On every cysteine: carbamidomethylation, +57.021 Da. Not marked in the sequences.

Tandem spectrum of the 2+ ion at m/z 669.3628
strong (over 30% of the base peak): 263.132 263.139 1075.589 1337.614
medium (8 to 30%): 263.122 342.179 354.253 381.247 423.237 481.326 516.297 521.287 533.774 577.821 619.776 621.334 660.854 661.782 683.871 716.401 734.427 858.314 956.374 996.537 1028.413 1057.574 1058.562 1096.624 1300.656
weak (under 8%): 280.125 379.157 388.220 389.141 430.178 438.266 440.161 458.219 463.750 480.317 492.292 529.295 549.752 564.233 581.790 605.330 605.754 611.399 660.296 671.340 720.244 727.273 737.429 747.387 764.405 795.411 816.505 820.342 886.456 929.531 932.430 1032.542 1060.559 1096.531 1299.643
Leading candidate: QNVITAHPTIPF, 40% / none of these, 60%
Ions assigned: y2 at 263.139 | b3 at 342.179 | internal ITAH at 423.237 | b10-H2O²⁺ at 529.295 | b11-H2O²⁺ at 577.821 | y11²⁺ at 605.330 | precursor-NH3²⁺ at 660.854 | b7-NH3 at 747.387 | b7 at 764.405 | y9 at 996.537 | b10-H2O at 1057.574 | b10-NH3 at 1058.562 | b10 at 1075.589

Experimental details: Sample source (organism): Caulobacter vibrioides NA1000. Sample details: strain: NA1000; medium: PYE. Digestion: trypsin. Instrument used: timsTOF Pro.